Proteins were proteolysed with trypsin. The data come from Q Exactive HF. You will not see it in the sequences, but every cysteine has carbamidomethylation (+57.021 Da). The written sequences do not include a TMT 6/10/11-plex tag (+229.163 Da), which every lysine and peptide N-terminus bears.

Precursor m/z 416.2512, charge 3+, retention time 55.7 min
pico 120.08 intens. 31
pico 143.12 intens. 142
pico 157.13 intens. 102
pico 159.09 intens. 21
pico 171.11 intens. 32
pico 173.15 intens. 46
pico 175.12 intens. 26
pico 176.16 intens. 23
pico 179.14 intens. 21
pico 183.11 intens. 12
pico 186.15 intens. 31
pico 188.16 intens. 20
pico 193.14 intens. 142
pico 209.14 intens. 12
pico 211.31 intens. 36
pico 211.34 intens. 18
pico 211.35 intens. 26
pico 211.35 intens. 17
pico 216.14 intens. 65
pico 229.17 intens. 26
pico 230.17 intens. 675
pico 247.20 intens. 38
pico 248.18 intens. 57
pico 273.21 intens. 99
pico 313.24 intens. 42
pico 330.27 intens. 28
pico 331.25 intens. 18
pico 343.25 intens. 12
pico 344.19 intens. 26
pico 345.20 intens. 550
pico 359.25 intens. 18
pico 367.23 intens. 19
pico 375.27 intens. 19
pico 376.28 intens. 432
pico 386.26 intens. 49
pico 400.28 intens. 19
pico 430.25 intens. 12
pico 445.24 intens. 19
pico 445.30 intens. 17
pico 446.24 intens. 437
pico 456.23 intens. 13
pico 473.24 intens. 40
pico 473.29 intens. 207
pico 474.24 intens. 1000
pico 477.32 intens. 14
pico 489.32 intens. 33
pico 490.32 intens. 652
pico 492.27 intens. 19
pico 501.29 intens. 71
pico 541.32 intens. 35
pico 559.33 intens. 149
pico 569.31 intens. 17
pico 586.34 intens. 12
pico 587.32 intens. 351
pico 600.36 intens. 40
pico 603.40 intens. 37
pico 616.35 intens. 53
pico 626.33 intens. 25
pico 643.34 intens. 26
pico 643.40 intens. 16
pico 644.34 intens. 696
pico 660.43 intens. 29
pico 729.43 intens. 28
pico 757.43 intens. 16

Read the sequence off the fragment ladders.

With m/z 416.2512 and charge 3+, the precursor has a neutral mass of 1245.732 Da.

y series, C-terminal residue first, counted from water plus a proton (19.018):
y1 376.28: +357.26 = K(+229.16)
y2 490.32: +114.04 = N
y3 603.40: +113.08 = L/I
y4 660.43: +57.03 = G
Intact peptide (MH+) less the final y ion: 586.31 = a gap (residues unknown)

b ladder, read from the N-terminal end, beginning with a proton (1.007):
b1 345.20: +344.19 = D with the terminal +229.16
b2 474.24: +129.04 = E
b3 587.32: +113.08 = L/I
b4 644.34: +57.02 = G
b5 757.43: +113.09 = L/I
End of the b ladder to MH+ - H2O: 471.30 = a gap that fits K(+229.16) + N (order open)

Matched peptide: DELGLNK. Calculated mass: 1245.733 Da. The mass differences alone cannot distinguish L from I.

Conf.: firm, 99%
Fragment matches:
143.12 → internal LG-CO
171.11 → internal LG
230.17 → whole tag
345.20 → b1
359.25 → y1-NH3
376.28 → y1
446.24 → a2
456.23 → b2-H2O
473.29 → y2-NH3
474.24 → b2
490.32 → y2
559.33 → a3
569.31 → b3-H2O
587.32 → b3
603.40 → y3
616.35 → a4
626.33 → b4-H2O
643.40 → y4-NH3
644.34 → b4
660.43 → y4
729.43 → a5
757.43 → b5